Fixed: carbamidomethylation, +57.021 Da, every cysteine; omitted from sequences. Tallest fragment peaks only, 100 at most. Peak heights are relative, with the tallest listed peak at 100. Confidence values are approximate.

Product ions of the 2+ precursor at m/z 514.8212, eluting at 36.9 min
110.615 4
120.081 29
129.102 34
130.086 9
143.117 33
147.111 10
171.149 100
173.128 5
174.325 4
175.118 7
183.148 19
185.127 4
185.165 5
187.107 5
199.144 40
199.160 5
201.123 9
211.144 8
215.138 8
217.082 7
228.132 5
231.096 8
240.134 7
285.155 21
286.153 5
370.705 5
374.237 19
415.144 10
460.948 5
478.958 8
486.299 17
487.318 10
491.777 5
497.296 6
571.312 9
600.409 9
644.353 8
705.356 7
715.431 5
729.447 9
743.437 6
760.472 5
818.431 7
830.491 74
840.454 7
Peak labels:
a2 171.149
y7 830.491
b2 199.144
y1-H2O 129.102
y3 374.237
y4 487.318
y1 147.111
y5 600.409
int(VT) 201.123
y1-NH3 130.086
y6 729.447
int(TE) 231.096
int(VT-CO) 173.128
int(IN) 228.132
Likeliest peptide: VVTEIINLK - 0.99
Elemental formula: C47H85N11O14
Monoisotopic mass: 1027.6277 Da
Cleavages seen: 6 of 8
Protein's organism: Bacillus subtilis
Order not fixed by the main ion series: N7-L8

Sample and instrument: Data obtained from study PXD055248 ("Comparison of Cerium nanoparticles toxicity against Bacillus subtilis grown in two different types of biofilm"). Origin (species): Bacillus subtilis. Sample details: strain: NCIB3610. Enzyme used for proteolysis: trypsin. Tandem mass spectra were obtained on Q Exactive.